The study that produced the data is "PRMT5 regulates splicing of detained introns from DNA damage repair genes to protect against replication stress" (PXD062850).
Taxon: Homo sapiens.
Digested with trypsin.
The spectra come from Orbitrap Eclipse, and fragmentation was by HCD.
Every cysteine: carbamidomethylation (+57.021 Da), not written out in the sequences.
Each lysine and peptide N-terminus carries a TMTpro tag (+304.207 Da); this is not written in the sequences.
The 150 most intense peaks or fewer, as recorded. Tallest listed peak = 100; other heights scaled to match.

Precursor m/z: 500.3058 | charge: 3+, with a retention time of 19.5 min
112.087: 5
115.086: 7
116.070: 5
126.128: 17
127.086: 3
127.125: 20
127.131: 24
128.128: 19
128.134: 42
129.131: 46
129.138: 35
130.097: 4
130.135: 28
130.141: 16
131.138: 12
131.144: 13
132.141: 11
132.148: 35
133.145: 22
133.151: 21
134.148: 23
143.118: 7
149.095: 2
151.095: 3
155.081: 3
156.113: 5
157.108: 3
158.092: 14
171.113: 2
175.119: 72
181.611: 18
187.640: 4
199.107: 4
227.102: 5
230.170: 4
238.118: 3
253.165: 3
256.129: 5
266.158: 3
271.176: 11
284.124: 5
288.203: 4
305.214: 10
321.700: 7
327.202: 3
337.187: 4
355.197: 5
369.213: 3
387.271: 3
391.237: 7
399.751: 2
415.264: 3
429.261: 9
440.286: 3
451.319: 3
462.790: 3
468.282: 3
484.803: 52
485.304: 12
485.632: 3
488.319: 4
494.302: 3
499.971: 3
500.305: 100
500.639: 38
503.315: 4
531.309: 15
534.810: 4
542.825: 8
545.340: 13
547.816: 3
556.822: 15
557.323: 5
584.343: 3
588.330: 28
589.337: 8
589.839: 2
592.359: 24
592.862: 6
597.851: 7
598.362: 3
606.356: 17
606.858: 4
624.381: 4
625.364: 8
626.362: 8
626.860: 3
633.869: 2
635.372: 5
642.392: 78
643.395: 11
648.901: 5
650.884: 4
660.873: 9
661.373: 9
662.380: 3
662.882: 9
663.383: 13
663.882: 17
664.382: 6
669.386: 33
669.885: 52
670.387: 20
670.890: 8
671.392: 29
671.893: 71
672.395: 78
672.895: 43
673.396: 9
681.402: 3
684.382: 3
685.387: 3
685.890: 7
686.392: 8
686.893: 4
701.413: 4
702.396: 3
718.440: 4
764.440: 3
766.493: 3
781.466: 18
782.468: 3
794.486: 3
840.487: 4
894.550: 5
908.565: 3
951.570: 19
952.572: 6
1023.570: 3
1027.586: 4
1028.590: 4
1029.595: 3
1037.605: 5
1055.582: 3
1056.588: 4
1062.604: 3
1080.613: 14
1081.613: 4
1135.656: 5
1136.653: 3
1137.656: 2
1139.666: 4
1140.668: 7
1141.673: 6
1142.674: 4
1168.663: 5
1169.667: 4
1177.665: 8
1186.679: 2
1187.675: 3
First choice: PEGIRPGTVLR
Confidence in the match: 0.99
Modifications: only the fixed ones
Monoisotopic mass: 1497.8952 Da
Matched intensity: 59%
From protein: Galectin-7 (LGALS7, P47929)
Species: Homo sapiens
Observed mass: 1497.896 Da
Order taken from the database: P1-E2
Peak assignments:
- 112.087: immonium R-NH3
- 126.128: tag reporter
- 127.086: int PG-CO
- 127.125: tag reporter
- 127.131: tag reporter
- 128.128: tag reporter
- 128.134: tag reporter
- 129.131: tag reporter
- 129.138: tag reporter
- 130.135: tag reporter
- 130.141: tag reporter
- 131.138: tag reporter
- 131.144: tag reporter
- 132.141: tag reporter
- 132.148: tag reporter
- 133.145: tag reporter
- 133.151: tag reporter
- 134.148: tag reporter
- 143.118: int GI-CO
- 155.081: int PG
- 157.108: y1-H2O
- 158.092: y1-NH3
- 171.113: int GI
- 175.119: y1
- 238.118: int PGT-H2O
- 256.129: int PGT
- 271.176: y2-NH3
- 288.203: y2
- 305.214: intact tag
- 321.700: y6(2+)
- 355.197: int PGTV
- 387.271: y3
- 391.237: y7-NH3(2+)
- 399.751: y7(2+)
- 429.261: b5(2+)
- 468.282: int PGTVL
- 484.803: y9(2+)
- 485.304: y9(2+) M+1
- 488.319: y4
- 494.302: prec-H2O(3+)
- 500.305: prec(3+)
- 500.639: prec(3+) M+1
- 503.315: a2
- 531.309: b2
- 545.340: y5
- 547.816: b8-H2O(2+)
- 556.822: b8(2+)
- 557.323: b8(2+) M+1
- 588.330: b3
- 589.337: b3 M+1
- 606.356: b9(2+)
- 606.858: b9(2+) M+1
- 624.381: y6-H2O
- 625.364: y6-NH3
- 642.392: y6
- 643.395: y6 M+1
- 701.413: b4
- 781.466: y7-NH3
- 782.468: y7-NH3 M+1
- 840.487: b5-NH3
- 894.550: y8-NH3
- 951.570: y9-NH3
- 952.572: y9-NH3 M+1
- 1080.613: y10-NH3
- 1081.613: y10-NH3 M+1